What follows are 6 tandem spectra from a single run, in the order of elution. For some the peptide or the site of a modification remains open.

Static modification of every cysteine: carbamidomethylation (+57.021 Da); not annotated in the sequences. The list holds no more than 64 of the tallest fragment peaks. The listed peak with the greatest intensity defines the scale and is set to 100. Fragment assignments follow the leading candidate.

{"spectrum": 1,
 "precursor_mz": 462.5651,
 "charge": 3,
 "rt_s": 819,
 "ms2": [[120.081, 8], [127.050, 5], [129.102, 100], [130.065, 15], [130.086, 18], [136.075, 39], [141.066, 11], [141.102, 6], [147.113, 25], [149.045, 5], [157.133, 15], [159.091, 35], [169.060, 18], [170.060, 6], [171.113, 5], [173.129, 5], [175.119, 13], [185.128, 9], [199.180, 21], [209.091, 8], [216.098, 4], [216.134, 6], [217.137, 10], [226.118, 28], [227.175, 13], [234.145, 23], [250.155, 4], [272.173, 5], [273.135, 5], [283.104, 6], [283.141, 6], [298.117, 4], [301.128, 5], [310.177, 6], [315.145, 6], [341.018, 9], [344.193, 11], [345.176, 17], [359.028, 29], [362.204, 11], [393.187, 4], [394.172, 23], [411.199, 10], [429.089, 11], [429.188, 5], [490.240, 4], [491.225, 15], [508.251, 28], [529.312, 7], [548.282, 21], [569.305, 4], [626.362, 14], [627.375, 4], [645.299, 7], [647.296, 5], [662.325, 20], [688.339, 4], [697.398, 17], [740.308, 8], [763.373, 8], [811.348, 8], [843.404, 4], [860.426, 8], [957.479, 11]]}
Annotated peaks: 129.102 y(1)-H2O, 130.086 y(1)-NH3, 147.113 y(1), 159.091 immonium W, 169.060 b(2)-H2O, 216.134 y(2)-H2O, 234.145 y(2), 283.104 b(3)-H2O, 344.193 y(3)-H2O, 345.176 y(3)-NH3, 362.204 y(3), 411.199 b(4)-H2O, 429.188 internal-NWQ, 508.251 b(5)-H2O, 548.282 y(4), 645.299 y(5)-NH3, 662.325 y(5), 763.373 y(6), 843.404 y(7)-NH3, 860.426 y(7), 957.479 y(8)
ID: EGNKPPTNWQSK
Estimated confidence: 99%
Mods: none
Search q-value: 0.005
Order not fixed by the main ion series: E1-K4

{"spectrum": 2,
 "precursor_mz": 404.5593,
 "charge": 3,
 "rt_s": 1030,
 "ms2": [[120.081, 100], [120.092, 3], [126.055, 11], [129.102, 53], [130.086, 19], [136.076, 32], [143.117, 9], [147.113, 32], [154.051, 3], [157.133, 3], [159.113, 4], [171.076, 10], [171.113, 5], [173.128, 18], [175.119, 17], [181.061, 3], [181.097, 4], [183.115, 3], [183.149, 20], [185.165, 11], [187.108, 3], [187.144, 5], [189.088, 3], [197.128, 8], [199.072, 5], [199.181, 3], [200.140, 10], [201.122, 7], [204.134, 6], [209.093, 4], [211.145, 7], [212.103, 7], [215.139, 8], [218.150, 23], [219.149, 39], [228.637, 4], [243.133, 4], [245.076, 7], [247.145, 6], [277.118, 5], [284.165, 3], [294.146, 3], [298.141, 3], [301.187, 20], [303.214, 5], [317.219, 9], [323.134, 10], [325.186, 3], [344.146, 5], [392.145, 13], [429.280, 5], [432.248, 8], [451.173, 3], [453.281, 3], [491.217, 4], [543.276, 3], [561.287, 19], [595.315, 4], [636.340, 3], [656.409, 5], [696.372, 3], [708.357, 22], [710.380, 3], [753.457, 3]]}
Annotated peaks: 129.102 y(1)-H2O, 130.086 y(1)-NH3, 147.113 y(1), 187.108 y(2)-NH3, 189.088 a(2), 199.072 b(2)-H2O, 204.134 y(2), 301.187 y(3), 429.280 y(4), 656.409 y(6), 753.457 y(7)
ID: ESIEPNLKPGK
Estimated confidence: 90%
Mods: none
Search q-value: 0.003
Order not fixed by the main ion series: E1-E4, N6-L7

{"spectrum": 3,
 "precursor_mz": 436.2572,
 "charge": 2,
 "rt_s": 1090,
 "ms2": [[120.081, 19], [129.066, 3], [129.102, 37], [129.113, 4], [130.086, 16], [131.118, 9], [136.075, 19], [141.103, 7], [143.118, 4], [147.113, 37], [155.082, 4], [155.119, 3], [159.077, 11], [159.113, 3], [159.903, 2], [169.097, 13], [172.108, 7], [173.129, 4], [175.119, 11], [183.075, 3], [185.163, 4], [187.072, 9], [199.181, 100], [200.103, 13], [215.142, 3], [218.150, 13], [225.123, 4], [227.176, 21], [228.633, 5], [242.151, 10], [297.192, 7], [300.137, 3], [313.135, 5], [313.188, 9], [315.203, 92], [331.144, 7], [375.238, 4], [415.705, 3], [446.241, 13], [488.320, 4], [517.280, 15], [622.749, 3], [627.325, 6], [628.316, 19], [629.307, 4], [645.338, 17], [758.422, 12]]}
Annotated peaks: 129.102 y(1)-H2O, 130.086 y(1)-NH3, 141.103 internal-PA-CO, 147.113 y(1), 169.097 internal-PA, 172.108 internal-QA-CO, 199.181 a(2), 200.103 internal-QA, 218.150 y(2), 227.176 b(2), 242.151 internal-LQ, 297.192 y(3)-H2O, 300.137 internal-AMP, 313.188 internal-LQA, 315.203 y(3), 331.144 internal-QAM, 446.241 y(4), 517.280 y(5), 628.316 y(6)-NH3, 645.338 y(6), 758.422 y(7)
ID: ILQAMPAK
Estimated confidence: 99%
Mods: none
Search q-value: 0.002
Order not fixed by the main ion series: none

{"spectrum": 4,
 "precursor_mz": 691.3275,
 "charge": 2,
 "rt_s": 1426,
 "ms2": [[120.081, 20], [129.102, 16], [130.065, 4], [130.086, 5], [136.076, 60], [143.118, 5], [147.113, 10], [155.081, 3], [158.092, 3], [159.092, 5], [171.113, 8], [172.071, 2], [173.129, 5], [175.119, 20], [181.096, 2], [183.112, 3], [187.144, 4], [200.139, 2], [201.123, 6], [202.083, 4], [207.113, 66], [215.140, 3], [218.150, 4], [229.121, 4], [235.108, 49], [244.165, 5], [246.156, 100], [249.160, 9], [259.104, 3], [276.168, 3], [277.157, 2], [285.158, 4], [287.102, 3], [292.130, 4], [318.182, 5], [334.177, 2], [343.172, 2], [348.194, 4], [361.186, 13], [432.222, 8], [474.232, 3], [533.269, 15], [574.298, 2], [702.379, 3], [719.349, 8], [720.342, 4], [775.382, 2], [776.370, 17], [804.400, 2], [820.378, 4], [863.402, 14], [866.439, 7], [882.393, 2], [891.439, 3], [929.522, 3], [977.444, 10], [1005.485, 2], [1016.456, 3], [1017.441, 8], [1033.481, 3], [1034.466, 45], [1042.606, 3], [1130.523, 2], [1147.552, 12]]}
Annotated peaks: 136.076 immonium Y, 143.118 internal-IG-CO, 158.092 y(1)-NH3, 159.092 immonium W, 171.113 internal-IG, 175.119 y(1), 207.113 a(2), 235.108 b(2), 246.156 y(2), 249.160 internal-YI-CO, 277.157 internal-YI, 334.177 internal-YIG, 343.172 y(3)-NH3, 348.194 b(3), 775.382 y(7), 977.444 y(9), 1016.456 y(10)-H2O, 1017.441 y(10)-NH3, 1034.466 y(10), 1130.523 y(11)-NH3, 1147.552 y(11)
ID: AYIGDSGWTANAR
Estimated confidence: 80%
Could also be: none of these, 20%

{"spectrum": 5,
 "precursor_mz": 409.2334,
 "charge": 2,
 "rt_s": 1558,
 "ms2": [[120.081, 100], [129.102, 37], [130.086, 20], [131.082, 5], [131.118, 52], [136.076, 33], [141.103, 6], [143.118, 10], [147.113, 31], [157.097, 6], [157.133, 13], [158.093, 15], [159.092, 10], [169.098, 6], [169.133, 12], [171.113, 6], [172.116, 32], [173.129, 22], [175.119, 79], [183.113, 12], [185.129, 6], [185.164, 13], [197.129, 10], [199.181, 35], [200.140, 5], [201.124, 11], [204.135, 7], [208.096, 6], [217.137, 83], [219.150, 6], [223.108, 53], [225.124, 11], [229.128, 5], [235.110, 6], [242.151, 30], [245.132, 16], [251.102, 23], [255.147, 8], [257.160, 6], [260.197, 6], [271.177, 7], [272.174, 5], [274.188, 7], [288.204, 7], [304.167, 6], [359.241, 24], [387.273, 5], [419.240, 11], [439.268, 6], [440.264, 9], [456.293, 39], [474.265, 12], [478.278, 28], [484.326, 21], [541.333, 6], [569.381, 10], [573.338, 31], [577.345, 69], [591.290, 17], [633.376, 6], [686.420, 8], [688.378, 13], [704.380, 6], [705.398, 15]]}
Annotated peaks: 158.093 y(1)-NH3, 175.119 y(1), 217.137 a(2), 229.128 y(2)-NH3, 245.132 b(2), 359.241 y(3), 474.265 y(4), 573.338 y(5), 686.420 y(6)
ID: MLVDIAR
Estimated confidence: 25%
Could also be: MLVDLAR, 25%; MIVDLAR, 25%; none of these, 25%
Leucine and isoleucine cannot be told apart here.

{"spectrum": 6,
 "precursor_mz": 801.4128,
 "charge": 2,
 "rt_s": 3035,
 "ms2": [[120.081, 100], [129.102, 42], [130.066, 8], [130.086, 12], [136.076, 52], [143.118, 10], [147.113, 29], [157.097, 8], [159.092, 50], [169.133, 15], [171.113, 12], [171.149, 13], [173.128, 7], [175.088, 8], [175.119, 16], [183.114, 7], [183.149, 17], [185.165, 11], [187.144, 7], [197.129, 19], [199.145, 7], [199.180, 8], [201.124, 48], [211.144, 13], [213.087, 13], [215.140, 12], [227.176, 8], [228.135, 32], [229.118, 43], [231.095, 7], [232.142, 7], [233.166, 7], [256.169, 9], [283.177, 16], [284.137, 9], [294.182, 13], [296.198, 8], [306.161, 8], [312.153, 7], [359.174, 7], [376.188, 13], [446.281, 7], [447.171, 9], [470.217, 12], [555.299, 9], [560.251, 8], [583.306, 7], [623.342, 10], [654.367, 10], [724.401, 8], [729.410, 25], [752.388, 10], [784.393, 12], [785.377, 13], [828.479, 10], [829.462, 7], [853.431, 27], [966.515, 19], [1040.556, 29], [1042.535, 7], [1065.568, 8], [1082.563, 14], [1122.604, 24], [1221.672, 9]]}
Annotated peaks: 120.081 immonium F, 129.102 y(1)-H2O, 130.086 y(1)-NH3, 147.113 y(1), 159.092 immonium W, 201.124 a(2), 229.118 b(2), 376.188 b(3), 446.281 y(3), 470.217 internal-PWW, 583.306 internal-PWWL, 729.410 y(5), 828.479 y(6), 1040.556 y(8)
ID: DIFWPDVPWWLK
Estimated confidence: 90%
Mods: none
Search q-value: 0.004
Order not fixed by the main ion series: D1-I2, P5-D6, P8-W9, W10-L11

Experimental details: The peptides result from digestion with trypsin. How were the spectra acquired? On Q Exactive HF, using HCD.